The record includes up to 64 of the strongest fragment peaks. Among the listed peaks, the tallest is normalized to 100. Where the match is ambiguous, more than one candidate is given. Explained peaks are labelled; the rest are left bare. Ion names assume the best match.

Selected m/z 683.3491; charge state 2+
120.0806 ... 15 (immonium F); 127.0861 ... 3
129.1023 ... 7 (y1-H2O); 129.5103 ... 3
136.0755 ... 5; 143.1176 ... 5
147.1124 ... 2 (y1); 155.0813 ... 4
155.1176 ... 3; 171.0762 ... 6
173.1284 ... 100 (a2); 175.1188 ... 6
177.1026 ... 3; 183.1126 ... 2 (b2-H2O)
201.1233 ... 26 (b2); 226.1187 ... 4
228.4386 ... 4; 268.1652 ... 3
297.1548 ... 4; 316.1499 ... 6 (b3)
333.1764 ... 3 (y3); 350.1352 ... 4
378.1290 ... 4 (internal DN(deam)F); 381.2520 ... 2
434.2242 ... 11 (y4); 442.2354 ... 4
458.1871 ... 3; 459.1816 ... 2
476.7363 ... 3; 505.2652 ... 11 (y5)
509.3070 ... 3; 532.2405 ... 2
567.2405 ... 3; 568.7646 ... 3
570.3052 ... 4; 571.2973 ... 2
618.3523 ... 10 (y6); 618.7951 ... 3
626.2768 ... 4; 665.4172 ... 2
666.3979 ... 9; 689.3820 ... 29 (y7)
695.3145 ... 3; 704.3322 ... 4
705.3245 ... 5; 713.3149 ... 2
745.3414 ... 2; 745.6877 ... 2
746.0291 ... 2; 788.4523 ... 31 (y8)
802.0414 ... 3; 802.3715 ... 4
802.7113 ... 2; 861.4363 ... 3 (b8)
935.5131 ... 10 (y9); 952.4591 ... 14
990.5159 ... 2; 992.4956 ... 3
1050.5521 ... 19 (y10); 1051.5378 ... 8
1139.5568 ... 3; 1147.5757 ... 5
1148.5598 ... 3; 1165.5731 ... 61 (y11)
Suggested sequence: TVDN(deam)FVALATGEK, probability 0.99
Elemental formula: C60H96N14O22
Theoretical neutral mass: 1364.6824 Da
Explained intensity: 67%
Cleavages seen: 10 of 12
Measured neutral mass: 1364.684 Da
Order not fixed by the main ion series: T1-V2, G11-E12

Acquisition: The sample comes from Rattus norvegicus. Sample conditions: material: decellularized polycaprolactone fiber reinforced biotube. Digestion of the proteins employed trypsin. Acquisition: HCD on Orbitrap Fusion.